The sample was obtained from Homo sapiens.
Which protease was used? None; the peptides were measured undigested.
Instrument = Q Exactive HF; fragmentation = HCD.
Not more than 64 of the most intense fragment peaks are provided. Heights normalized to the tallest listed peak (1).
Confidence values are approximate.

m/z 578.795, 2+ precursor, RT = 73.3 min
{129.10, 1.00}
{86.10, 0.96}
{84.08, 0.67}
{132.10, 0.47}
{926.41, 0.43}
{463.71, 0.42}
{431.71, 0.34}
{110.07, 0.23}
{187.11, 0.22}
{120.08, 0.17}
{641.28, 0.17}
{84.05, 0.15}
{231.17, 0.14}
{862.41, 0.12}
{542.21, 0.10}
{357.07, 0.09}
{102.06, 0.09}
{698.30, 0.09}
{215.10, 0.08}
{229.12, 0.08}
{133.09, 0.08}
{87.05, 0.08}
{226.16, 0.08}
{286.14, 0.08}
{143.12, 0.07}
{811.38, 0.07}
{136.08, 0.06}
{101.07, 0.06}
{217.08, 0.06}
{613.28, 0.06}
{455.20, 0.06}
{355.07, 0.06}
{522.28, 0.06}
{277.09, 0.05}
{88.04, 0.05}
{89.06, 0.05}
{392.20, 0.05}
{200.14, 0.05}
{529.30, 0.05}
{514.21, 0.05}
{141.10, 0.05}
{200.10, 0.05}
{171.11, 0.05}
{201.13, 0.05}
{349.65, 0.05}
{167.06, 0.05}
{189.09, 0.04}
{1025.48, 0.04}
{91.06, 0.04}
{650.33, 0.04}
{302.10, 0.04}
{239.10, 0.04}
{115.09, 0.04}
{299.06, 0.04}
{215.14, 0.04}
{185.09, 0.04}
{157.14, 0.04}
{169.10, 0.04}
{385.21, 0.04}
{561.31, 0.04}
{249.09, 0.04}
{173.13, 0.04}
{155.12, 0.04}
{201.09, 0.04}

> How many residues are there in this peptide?
It contains 10 residues.

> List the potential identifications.
M[Oxidation]EQHVGIDVL (99%)

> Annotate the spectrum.
immonium L/I 86.10, y1 132.10, b8 926.41, b8 2+ 463.71, immonium H 110.07, internal-DV-CO 187.11, b5 641.28, immonium E-H2O 84.05, y2 231.17, b8-CH4SO 862.41, b4 542.21, immonium E 102.06, b6 698.30, internal-DV 215.10, internal-ID 229.12, internal-GID 286.14, internal-GI-CO 143.12, b7 811.38, immonium Q 101.07, a5 613.28, b8-NH3 2+ 455.20, b2 277.09, immonium D 88.04, a4 514.21, internal-GI 171.11, internal-ID-CO 201.13, b6 2+ 349.65, b9 1025.48, internal-VGID 385.21, a2 249.09

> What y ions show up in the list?
y1 and y2.

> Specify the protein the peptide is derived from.
Phospholipid-transporting ATPase IH (ATP11A, P98196), residues 935 to 944.

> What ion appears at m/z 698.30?
m/z: 698.30 | Ion: b6 | Description: the first 6 residues (MEQHVG), charge 1+